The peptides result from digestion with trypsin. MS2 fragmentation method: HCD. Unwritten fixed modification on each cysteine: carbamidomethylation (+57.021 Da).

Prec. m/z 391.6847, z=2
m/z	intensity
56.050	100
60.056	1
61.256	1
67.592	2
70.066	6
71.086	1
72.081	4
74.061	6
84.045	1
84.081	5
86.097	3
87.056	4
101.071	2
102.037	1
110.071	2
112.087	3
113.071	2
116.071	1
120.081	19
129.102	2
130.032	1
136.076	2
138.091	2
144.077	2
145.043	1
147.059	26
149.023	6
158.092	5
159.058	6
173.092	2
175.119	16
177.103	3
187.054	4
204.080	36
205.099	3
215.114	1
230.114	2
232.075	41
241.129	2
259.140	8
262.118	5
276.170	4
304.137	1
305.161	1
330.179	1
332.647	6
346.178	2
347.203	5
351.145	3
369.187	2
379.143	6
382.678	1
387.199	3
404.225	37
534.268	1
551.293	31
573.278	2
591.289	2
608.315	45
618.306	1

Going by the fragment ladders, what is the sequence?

The uncharged mass of the precursor at m/z 391.6847 (2+) is 781.355 Da.

The y series is read from the C-terminus and starts from water plus a proton (19.018):
y1 175.119: +156.101 = R
y3 347.203: +172.084 = a gap that may be A + T (this step gives no order)
y4 404.225: +57.022 = G
y5 551.293: +147.068 = F
y6 608.315: +57.022 = G
Between the last y ion and the whole peptide (MH+): 174.05 = maybe S + S

b series, read from the N-terminus, beginning at a proton (1.007):
b2 232.075: +231.068 = a gap that may be A + C(+57.02) (this step gives no order)
b3 379.143: +147.068 = F

Combined: [gap 174.05]GFG[gap 172.084]R. These steps give only the mass of each gap.

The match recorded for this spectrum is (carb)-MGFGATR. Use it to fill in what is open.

174.05 Da is (carb)-M, whose residues add up to 174.046.
172.084 Da is AT, whose residues add up to 172.085.
Its calculated mass is 781.354 Da, and the precursor gives 781.355.

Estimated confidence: 90%
What each peak is: y1 at 175.119; y3 at 347.203; y4 at 404.225; y5 at 551.293; y6 at 608.315; b2 at 232.075; b3 at 379.143; y1-NH3 at 158.092; y2-NH3 at 259.140; y3-NH3 at 330.179; y4-NH3 at 387.199; y5-NH3 at 534.268; y6-NH3 at 591.289; a1 at 147.059; a2 at 204.080; a3 at 351.145; precursor-H2O++ at 382.678; internal-AT at 173.092; internal-GF-CO at 177.103; internal-GF at 205.099; internal-GAT at 230.114; internal-GFG at 262.118; T immonium at 74.061; R-NH3 immonium at 112.087; F immonium at 120.081